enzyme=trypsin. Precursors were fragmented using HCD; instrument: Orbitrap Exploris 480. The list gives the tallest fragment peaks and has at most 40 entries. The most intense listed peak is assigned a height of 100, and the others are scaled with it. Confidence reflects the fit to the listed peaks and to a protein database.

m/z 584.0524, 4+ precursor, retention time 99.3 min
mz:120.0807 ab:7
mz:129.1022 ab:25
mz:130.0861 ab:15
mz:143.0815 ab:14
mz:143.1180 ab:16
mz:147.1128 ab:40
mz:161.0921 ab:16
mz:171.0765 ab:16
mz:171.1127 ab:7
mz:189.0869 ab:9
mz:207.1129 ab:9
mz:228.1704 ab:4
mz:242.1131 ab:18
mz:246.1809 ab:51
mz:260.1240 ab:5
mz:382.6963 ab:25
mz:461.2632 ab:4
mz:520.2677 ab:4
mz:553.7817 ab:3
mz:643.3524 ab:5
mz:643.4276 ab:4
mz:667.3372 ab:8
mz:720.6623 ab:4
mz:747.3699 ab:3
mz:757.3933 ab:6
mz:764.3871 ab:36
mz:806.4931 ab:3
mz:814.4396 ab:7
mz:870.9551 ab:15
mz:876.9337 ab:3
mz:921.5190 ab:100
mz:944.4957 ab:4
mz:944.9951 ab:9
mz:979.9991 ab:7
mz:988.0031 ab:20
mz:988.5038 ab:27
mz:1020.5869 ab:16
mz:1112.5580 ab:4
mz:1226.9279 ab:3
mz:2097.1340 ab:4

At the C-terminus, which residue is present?
K, lysine.

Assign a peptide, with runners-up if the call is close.
#1 STAVSFNLYRVMTVPFC(cam)RGK, probability 99%

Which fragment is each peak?
147.1128,y1
764.3871,y6
988.5038,y16++ iso1
382.6963,y6++
129.1022,y1-H2O
988.0031,y16++
242.1131,b3-H2O
161.0921,a2
171.0765,b2-H2O
143.1180,int(AV-CO)
130.0861,y1-NH3
870.9551,y14++
189.0869,b2
667.3372,y5
171.1127,int(AV)
120.0807,imm F
757.3933,y12++
260.1240,b3
520.2677,y4
944.4957,y15++
747.3699,y6-NH3